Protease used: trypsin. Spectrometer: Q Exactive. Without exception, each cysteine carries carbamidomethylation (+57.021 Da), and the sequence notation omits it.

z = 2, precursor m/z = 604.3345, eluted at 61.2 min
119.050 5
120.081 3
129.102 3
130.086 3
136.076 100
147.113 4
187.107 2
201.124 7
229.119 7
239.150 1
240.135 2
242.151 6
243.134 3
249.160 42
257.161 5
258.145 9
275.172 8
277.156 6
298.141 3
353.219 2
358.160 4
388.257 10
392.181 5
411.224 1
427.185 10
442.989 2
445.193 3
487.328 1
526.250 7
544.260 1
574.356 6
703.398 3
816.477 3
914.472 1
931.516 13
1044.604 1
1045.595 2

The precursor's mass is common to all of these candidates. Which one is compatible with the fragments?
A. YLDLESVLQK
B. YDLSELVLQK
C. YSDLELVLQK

Candidate A, YLDLESVLQK. How many b and y ions match? 11 for A, 7 for B and 5 for C.

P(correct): 0.99
Assignments: {"147.113": "y1", "275.172": "y2", "388.257": "y3", "487.328": "y4", "574.356": "y5", "703.398": "y6", "816.477": "y7", "931.516": "y8", "1044.604": "y9", "277.156": "b2", "392.181": "b3", "129.102": "y1-H2O", "130.086": "y1-NH3", "257.161": "y2-H2O", "258.145": "y2-NH3", "914.472": "y8-NH3", "249.160": "a2", "187.107": "internal SV", "201.124": "internal LD-CO", "229.119": "internal LD", "242.151": "internal LQ", "243.134": "internal LE", "358.160": "internal DLE", "445.193": "internal DLES", "136.076": "immonium Y"}